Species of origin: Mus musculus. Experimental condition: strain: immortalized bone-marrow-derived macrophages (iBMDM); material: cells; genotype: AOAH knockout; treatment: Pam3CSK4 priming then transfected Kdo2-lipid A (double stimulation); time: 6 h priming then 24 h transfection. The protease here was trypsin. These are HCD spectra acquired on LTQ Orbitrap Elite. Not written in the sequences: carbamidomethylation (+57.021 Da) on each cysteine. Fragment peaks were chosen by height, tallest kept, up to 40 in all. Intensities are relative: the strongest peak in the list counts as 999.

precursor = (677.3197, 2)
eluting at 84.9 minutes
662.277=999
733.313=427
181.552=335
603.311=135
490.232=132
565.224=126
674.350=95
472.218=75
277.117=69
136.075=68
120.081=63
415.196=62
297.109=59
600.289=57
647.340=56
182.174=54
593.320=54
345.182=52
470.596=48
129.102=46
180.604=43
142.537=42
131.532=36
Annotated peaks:
| m/z | ion |
|---|---|
| 297.109 | y2 +YD |
| 565.224 | y5 +PGN |
| 662.277 | y6 +P |
| 733.313 | y7 +A |
| 490.232 | b5-H2O |
| 603.311 | b6-H2O |
| 674.350 | b7-H2O |
| 136.075 | immonium Y |
Top hit: GSVTYIAPPGNYD
Reliability: 90%
PTMs: none | Formula: C61H88N14O21 | Calculated mass: 1352.6248 Da | Backbone bonds with an ion: 4 of 12 | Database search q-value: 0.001 | Neutral mass: 1352.625 Da | Order taken from the database: G1-I6, P9-N11, Y12-D13